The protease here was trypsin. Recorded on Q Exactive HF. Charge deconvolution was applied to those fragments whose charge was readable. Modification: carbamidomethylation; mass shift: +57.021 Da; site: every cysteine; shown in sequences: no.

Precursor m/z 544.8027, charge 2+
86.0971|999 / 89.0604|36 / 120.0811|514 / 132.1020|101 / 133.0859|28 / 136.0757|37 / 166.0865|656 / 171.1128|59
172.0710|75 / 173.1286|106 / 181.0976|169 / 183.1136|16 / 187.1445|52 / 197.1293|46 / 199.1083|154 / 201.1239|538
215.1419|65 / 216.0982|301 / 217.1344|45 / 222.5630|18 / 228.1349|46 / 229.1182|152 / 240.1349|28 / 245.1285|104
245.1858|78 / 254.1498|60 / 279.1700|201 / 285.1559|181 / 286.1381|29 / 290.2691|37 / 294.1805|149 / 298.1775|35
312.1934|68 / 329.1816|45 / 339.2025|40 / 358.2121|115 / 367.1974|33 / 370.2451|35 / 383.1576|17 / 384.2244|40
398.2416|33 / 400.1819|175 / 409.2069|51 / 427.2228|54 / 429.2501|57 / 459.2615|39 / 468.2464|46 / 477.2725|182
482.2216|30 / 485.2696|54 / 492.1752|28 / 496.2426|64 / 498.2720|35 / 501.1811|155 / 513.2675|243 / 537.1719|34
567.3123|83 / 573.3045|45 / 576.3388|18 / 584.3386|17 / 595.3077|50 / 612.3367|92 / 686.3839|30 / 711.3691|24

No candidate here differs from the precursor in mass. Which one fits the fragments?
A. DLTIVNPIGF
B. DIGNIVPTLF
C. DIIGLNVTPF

It is B, DIGNIVPTLF.

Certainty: confident
Annotation:
| m/z | ion |
|---|---|
| 166.0865 | y1 |
| 279.1700 | y2 |
| 477.2725 | y4 |
| 576.3388 | y5 |
| 229.1182 | b2 |
| 286.1381 | b3 |
| 400.1819 | b4 |
| 513.2675 | b5 |
| 612.3367 | b6 |
| 459.2615 | y4-H2O |
| 383.1576 | b4-NH3 |
| 496.2426 | b5-NH3 |
| 595.3077 | b6-NH3 |
| 201.1239 | a2 |
| 485.2696 | a5 |
| 584.3386 | a6 |
| 171.1128 | IG internal |
| 172.0710 | GN internal |
| 181.0976 | PT-H2O internal |
| 197.1293 | VP internal |
| 199.1083 | PT internal |
| 228.1349 | NI internal |
| 285.1559 | IGN internal |
| 294.1805 | PTL-H2O internal |
| 298.1775 | VPT internal |
| 312.1934 | PTL internal |
| 384.2244 | GNIV internal |
| 398.2416 | IGNI internal |
| 86.0971 | Imm-L/I |
| 120.0811 | Imm-F |